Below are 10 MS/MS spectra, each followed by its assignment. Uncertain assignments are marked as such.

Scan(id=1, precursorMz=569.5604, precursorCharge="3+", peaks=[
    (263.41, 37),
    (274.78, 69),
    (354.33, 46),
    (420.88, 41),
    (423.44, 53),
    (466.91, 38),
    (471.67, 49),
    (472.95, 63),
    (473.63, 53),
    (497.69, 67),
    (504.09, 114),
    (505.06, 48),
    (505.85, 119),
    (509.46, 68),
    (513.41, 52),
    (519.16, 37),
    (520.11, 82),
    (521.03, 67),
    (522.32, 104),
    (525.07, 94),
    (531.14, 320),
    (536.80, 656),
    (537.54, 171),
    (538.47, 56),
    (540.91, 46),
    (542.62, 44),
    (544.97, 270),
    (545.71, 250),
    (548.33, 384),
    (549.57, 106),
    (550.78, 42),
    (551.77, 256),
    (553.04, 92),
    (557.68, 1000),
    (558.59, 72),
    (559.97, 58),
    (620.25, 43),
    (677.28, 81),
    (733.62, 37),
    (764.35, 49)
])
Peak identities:
* 548.33 = y4
* 677.28 = y5 +E
* 764.35 = y6 +S
* 557.68 = y10-18^2
* 423.44 = b9-98^2
* 466.91 = b10-98^2
* 531.14 = b11-98^2
* 536.80 = precursor-98^3
Shortlist: {"ERSDSGGS(ph)SSEPFER": "unlikely, 30%", "ERSDSGGSS(ph)SEPFER": "unlikely, 25%", "ERSDS(ph)GGSSSEPFER": "unlikely, 15%", "ERS(ph)DSGGSSSEPFER": "unlikely, 15%"}

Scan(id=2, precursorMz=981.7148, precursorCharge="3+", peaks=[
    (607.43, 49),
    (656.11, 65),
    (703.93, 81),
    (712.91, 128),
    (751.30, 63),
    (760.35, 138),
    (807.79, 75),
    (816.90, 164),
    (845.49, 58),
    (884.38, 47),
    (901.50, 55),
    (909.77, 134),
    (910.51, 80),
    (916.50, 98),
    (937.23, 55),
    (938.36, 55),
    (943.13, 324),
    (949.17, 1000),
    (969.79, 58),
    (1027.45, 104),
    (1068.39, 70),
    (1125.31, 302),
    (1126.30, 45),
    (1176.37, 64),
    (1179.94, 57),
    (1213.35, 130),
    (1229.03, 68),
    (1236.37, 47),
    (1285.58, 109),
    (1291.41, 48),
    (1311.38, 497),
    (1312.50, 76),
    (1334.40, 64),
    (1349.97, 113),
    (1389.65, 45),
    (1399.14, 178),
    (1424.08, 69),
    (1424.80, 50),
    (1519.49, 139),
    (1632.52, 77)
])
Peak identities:
* 1068.39 = y8
* 1125.31 = y9 +G
* 1311.38 = y11 +GE
* 656.11 = y11^2
* 712.91 = y12^2 +L
* 1291.41 = b11
* 703.93 = b12^2 +D
* 1519.49 = b13 +I
* 1632.52 = b14 +L
* 816.90 = b14^2
* 845.49 = b15^2 +G
* 909.77 = b16^2 +E
* 938.36 = b17^2 +G
* 1334.40 = b23^2
* 1399.14 = b24^2 +E
* 1027.45 = y9-98
* 1236.37 = y10-18
* 1213.35 = y11-98
* 607.43 = y11-98^2
* 1179.94 = y21-98^2
* 751.30 = b13-18^2
* 807.79 = b14-18^2
* 1285.58 = b23-98^2
* 760.35 = b13^2 or y13-18^2
* 1349.97 = y23^2 or b24-98^2
* 949.17 = precursor-98^3
* 1126.30 = y9 M+1
* 1312.50 = y11 M+1
Shortlist: {"EDLESMDKEVDDILGEGS(ph)DDS(ph)DIEK": "confident, 99%"}
Modified residues: phosphorylation on S18 and phosphorylation on S21; Molecular formula: C112H181N27O59P2S; Calculated monoisotopic mass: 2942.1189 Da; Precursor error: +1.3 ppm; Backbone bonds with an ion: 9 of 24; Order not fixed by the main ion series: E1-D11, S18-I23

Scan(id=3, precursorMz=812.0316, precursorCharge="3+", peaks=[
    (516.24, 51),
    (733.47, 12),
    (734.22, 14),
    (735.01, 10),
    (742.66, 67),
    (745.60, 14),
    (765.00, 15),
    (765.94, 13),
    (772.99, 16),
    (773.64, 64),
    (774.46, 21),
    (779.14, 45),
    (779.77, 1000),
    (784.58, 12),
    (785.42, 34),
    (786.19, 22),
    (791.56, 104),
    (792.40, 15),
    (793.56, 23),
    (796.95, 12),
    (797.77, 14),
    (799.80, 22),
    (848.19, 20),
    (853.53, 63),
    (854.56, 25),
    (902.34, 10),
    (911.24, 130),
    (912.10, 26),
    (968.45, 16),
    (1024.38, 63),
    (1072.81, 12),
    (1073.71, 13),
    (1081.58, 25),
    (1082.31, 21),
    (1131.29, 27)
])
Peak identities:
* 516.24 = y4
* 742.66 = y13-98^2
* 799.80 = y14-98^2
* 911.24 = b16-98^2
* 1024.38 = b18-98^2
* 1081.58 = b19-98^2
* 791.56 = y13^2 or b13^2
* 779.77 = precursor-98^3
Shortlist: {"SLHRPFDDREAQELGS(ph)PEDR": "probable, 90%"}
Modified residues: phosphorylation on S16; Molecular formula: C98H153N32O39P; Calculated monoisotopic mass: 2433.0710 Da; Precursor error: +0.8 ppm; Backbone bonds with an ion: 1 of 19; Order not fixed by the main ion series: S1-S16, P17-R20

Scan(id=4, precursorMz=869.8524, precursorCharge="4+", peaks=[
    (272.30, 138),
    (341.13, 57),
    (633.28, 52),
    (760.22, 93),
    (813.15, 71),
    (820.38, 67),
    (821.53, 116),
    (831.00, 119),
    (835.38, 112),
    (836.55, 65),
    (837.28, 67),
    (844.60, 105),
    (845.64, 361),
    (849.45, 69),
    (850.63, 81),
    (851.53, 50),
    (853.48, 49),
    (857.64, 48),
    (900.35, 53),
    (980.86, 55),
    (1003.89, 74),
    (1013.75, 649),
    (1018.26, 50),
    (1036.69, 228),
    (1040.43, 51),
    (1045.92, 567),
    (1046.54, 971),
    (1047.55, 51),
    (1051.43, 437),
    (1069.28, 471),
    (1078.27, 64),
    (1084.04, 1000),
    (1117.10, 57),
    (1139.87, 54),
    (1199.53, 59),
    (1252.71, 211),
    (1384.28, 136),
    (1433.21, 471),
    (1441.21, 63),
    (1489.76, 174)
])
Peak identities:
* 272.30 = y2 +PR
* 900.35 = y14^2
* 1139.87 = y18^2
* 760.22 = y18^3
* 1252.71 = y20^2 +PE
* 835.38 = y20^3
* 980.86 = y24^3
* 1046.54 = y26^3 +PV
* 1084.04 = y27^3 +I
* 341.13 = b3 +VQI
* 1199.53 = b11
* 1018.26 = b18^2
* 1069.28 = b27^3
* 1051.43 = y27-98^3
* 1036.69 = b27-98^3
* 1013.75 = y25^3 or y26-98^3
* 845.64 = precursor-98^4
Shortlist: {"VQIPVSHPDPEPVS(ph)DNEDDS(ph)YDEEVHDPR": "possible, 40%", "VQIPVS(ph)HPDPEPVSDNEDDS(ph)YDEEVHDPR": "unlikely, 25%", "VQIPVSHPDPEPVS(ph)DNEDDSY(ph)DEEVHDPR": "unlikely, 10%", "VQIPVS(ph)HPDPEPVS(ph)DNEDDSYDEEVHDPR": "unlikely, 5%"}

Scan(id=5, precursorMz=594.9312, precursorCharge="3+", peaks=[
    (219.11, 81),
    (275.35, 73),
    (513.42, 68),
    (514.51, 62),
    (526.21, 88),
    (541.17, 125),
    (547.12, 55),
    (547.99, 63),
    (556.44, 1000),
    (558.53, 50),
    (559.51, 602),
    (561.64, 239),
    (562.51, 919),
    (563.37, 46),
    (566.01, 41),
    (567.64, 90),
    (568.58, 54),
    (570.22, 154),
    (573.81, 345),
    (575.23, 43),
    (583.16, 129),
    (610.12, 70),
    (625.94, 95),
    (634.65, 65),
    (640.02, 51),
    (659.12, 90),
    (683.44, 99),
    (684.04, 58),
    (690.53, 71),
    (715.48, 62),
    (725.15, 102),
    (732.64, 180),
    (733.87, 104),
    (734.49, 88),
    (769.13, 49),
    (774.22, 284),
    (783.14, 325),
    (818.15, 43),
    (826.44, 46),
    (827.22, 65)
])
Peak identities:
* 275.35 = y2 +KK
* 547.12 = y10^2
* 659.12 = y12^2 +GS(ph)
* 732.64 = y13^2 +F
* 783.14 = y14^2 +T
* 219.11 = b2 +M(ox)A
* 567.64 = b11^2
* 683.44 = y13-98^2
* 562.51 = precursor-98^3
Shortlist: {"M(ox)ATFGS(ph)AGSINYPDKK": "possible, 45%", "M(ox)ATFGSAGS(ph)INYPDKK": "unlikely, 35%", "M(ox)ATFGSAGSINY(ph)PDKK": "unlikely, 5%"}

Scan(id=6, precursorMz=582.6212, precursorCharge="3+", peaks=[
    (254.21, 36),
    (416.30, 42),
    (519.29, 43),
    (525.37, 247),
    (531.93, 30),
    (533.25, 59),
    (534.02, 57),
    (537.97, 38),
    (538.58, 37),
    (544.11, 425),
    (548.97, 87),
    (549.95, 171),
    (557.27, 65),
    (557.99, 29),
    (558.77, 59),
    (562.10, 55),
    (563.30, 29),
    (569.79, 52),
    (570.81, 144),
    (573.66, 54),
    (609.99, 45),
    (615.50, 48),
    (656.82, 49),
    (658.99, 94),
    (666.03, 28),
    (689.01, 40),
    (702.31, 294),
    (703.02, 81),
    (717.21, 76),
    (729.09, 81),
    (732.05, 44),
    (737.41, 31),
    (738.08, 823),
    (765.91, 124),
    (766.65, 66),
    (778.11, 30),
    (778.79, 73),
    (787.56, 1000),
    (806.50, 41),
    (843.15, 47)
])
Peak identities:
* 416.30 = y4
* 806.50 = y7 +FQD
* 531.93 = y9^2 +QK
* 615.50 = y10^2 +S(ph)
* 658.99 = y11^2 +S
* 738.08 = y13^2 +AS
* 787.56 = y14^2 +V
* 525.37 = y14^3
* 544.11 = b10^2
* 609.99 = y11-98^2
* 689.01 = y13-98^2
* 729.09 = y13-18^2
* 254.21 = b3-18
* 702.31 = y12^2 or b14-98^2
* 549.95 = precursor-98^3
Shortlist: {"ATVASSS(ph)QKFQDLGVK": "possible, 60%", "ATVASS(ph)SQKFQDLGVK": "unlikely, 30%", "ATVAS(ph)SSQKFQDLGVK": "unlikely, 10%"}

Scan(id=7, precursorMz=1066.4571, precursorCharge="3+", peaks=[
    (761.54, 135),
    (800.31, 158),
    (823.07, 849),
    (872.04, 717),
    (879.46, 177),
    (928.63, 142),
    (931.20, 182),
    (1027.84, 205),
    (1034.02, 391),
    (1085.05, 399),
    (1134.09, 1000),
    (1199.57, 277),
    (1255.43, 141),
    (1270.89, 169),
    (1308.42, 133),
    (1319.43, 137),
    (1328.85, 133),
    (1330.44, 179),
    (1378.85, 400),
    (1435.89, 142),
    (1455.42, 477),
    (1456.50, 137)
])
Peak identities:
* 823.07 = y13^2
* 872.04 = y14^2 +P
* 928.63 = y15^2 +L
* 1134.09 = y19^2
* 1199.57 = y20^2 +M
* 1328.85 = y22^2 +EE
* 1378.85 = y23^2 +T
* 1435.89 = y24^2 +I
* 800.31 = b7
* 931.20 = b8 +M
* 1455.42 = b13
* 879.46 = y15-98^2
* 1319.43 = y22-18^2
* 1085.05 = y19-98^2 or y18^2
* 1255.43 = y21-17^2 or y21-18^2
* 1034.02 = precursor-98^3
* 1456.50 = b13 M+1
Shortlist: {"VDIITEEMPENALPS(ph)DEDDKDPNDPYR": "probable, 85%"}
Modified residues: phosphorylation on S15; Molecular formula: C131H202N33O56PS; Calculated monoisotopic mass: 3196.3432 Da; Precursor error: +2.0 ppm; Backbone bonds with an ion: 8 of 26; Order not fixed by the main ion series: V1-I3, P9-A12, S15-R27

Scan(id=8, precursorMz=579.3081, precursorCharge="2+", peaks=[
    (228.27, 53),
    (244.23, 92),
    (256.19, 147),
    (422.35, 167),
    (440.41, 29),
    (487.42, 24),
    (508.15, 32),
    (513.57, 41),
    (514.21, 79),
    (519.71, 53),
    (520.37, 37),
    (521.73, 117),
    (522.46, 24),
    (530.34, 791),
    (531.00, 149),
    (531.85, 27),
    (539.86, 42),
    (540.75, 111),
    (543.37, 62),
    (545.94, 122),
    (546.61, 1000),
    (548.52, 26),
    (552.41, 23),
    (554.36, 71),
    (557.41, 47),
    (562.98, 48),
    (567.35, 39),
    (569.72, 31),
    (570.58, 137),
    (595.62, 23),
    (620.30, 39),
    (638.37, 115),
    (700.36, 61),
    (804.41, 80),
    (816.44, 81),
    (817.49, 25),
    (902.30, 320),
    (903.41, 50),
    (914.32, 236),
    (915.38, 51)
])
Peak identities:
* 244.23 = y2 +PK
* 440.41 = y4 +PV
* 638.37 = y6 +PT
* 902.30 = y8 +PS(ph)
* 256.19 = b2 +RV
* 520.37 = b4 +PS(ph)
* 914.32 = b8
* 804.41 = y8-98
* 700.36 = b6-18
* 816.44 = b8-98
* 228.27 = a2
* 422.35 = b4-98 or y4-18
* 530.34 = precursor-98^2
* 570.58 = precursor-18^2
* 817.49 = b8-98 M+1
* 915.38 = b8 M+1
Shortlist: {"RVPS(ph)PTPVPK": "confident, 99%"}
Modified residues: phosphorylation on S4; Molecular formula: C49H85N14O16P; Calculated monoisotopic mass: 1156.6006 Da; Precursor error: +0.9 ppm; Backbone bonds with an ion: 4 of 9; Order not fixed by the main ion series: R1-V2, P3-S4, P5-T6, P7-V8, P9-K10

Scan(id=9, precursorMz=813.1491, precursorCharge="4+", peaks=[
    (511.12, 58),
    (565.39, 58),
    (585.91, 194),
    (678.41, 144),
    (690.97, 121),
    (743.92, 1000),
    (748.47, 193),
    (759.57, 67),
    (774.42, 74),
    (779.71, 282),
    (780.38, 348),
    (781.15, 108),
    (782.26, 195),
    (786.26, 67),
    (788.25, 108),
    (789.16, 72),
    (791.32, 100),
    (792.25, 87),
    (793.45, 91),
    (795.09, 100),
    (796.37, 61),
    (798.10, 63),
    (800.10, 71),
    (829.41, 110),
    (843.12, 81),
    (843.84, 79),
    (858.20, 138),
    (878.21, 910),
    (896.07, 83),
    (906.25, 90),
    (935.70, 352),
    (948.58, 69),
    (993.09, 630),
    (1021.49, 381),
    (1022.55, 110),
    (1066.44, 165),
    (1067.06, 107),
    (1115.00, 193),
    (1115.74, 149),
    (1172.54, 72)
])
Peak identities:
* 829.41 = y14^2
* 878.21 = y15^2 +P
* 585.91 = y15^3
* 935.70 = y16^2 +D
* 993.09 = y17^2 +D
* 1066.44 = y18^2 +F
* 1115.00 = y19^2 +P
* 743.92 = y19^3
* 1172.54 = y20^2 +D
* 782.26 = y20^3
* 858.20 = y22^3 +LD
* 565.39 = b5
* 678.41 = b6 +I
* 791.32 = b7 +L
* 906.25 = b8 +D
* 1021.49 = b9 +D
* 511.12 = b9^2
* 690.97 = b12^2 +PFD
* 748.47 = b13^2 +D
* 796.37 = y7-98
* 780.38 = y14-98^2
* 774.42 = b7-17
* 896.07 = y23^3 or y24-98^3
* 1022.55 = b9 M+1
Shortlist: {"INHTVILDDPFDDPPDLLIPDRS(ph)PEPTK": "likely, 80%", "INHTVILDDPFDDPPDLLIPDRSPEPT(ph)K": "unlikely, 10%"}

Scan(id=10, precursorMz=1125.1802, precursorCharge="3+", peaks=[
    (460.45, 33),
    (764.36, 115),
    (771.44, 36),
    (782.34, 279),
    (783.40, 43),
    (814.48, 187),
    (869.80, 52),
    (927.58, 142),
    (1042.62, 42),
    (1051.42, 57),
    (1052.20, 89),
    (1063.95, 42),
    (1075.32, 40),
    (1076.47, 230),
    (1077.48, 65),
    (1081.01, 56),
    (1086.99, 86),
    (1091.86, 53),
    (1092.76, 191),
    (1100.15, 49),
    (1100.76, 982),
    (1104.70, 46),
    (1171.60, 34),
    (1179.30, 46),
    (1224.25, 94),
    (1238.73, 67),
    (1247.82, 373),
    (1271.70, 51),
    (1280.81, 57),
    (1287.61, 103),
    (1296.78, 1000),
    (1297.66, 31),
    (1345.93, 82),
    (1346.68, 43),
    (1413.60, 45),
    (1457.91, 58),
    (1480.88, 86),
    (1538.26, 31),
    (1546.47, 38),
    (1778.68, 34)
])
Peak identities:
* 460.45 = y4
* 814.48 = y7 +PQE
* 927.58 = y8 +L
* 1042.62 = y9 +D
* 1171.60 = y10 +E
* 1413.60 = y12 +LE
* 771.44 = y13^2 +K
* 869.80 = y15^2 +PV
* 1052.20 = y18^2 +PST(ph)
* 1100.76 = y19^2 +P
* 1296.78 = y22^2 +PNT(ph)
* 1345.93 = y23^2 +V
* 782.34 = b8
* 1224.25 = b22^2
* 1287.61 = y22-18^2
* 1546.47 = y28-98^2
* 764.36 = b8-18
* 1076.47 = b11-98
* 1247.82 = y22-98^2 or y21^2
* 1092.76 = precursor-98^3
* 783.40 = b8 M+1
* 1077.48 = b11-98 M+1
Shortlist: {"SPPDQSAVPNT(ph)PPST(ph)PVKLEEDLPQEPTSR": "possible, 55%", "SPPDQSAVPNT(ph)PPS(ph)TPVKLEEDLPQEPTSR": "unlikely, 30%"}

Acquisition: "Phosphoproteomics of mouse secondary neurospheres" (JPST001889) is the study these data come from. In terms of species, the sample is from Mus musculus. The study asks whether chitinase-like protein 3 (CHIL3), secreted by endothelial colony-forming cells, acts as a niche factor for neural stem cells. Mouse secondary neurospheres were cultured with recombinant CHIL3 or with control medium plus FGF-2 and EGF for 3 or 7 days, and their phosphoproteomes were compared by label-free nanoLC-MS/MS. Cleaved with trypsin. Acquired on LTQ Orbitrap. MS2 resolution: low (0.5 m/z tolerance).